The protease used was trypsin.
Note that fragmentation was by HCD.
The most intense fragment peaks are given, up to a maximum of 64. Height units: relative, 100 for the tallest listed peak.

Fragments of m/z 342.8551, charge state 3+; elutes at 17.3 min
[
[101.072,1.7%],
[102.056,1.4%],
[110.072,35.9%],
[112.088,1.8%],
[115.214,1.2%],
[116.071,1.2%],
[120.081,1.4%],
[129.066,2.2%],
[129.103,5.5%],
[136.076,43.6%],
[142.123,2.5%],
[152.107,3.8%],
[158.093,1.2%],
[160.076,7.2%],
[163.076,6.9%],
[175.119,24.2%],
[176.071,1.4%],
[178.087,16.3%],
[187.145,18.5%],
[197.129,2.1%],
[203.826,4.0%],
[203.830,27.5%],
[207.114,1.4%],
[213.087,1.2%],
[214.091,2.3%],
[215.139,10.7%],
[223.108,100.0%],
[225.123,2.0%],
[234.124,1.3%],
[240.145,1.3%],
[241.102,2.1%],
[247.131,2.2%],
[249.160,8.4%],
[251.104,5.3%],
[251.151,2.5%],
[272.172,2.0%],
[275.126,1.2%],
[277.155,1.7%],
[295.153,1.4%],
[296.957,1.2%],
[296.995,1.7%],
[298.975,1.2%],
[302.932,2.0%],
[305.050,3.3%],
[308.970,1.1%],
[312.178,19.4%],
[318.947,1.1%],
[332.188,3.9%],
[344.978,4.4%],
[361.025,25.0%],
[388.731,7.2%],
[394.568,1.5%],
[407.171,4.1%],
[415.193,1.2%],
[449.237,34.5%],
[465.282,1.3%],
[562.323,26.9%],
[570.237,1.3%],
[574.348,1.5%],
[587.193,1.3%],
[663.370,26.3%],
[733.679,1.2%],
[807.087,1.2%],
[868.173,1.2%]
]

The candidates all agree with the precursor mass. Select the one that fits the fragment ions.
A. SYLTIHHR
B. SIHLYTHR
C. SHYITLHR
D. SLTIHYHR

A
b and y ions matched: 9 for A, 3 for B, 2 for C and 2 for D.

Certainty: 0.99
Marked peaks:
mz,ion
110.072,imm. H
112.088,imm. R-17
136.076,imm. Y
158.093,y1-17
175.119,y1
187.145,internal LT-28
197.129,internal LT-18
215.139,internal LT
223.108,a2
225.123,y3^2+
247.131,internal HH-28
249.160,internal YL-28
251.104,b2
251.151,internal IH
275.126,internal HH
277.155,internal YL
295.153,y2-17
312.178,y2
332.188,y5^2+
388.731,y6^2+
449.237,y3
465.282,internal LTIH
562.323,y4
663.370,y5